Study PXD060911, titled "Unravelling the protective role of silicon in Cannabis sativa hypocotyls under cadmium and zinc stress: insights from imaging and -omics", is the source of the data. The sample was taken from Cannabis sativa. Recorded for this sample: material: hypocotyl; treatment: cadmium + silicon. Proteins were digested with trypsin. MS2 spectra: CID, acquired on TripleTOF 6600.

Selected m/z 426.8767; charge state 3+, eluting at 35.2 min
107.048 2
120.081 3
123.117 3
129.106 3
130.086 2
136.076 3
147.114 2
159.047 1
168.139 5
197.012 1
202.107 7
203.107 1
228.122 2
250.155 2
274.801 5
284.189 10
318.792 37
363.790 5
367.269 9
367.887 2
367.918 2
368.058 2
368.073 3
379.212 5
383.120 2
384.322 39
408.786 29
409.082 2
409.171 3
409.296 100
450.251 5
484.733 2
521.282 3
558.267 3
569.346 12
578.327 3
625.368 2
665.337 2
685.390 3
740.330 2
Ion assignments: y(4) at 450.251, y(3) at 379.212, y(5) at 521.282, F immonium at 120.081, y(7) at 665.337, b(7)-H2O at 740.330
Best hit: THFDLSGAAFGR
Certainty: probable, 90%
Mods: none
Monoisotopic mass: 1277.6153 Da
Precursor mass error: -5.5 ppm
Intensity explained: 6%
Bonds covered: 4 of 11
Neutral mass: 1277.608 Da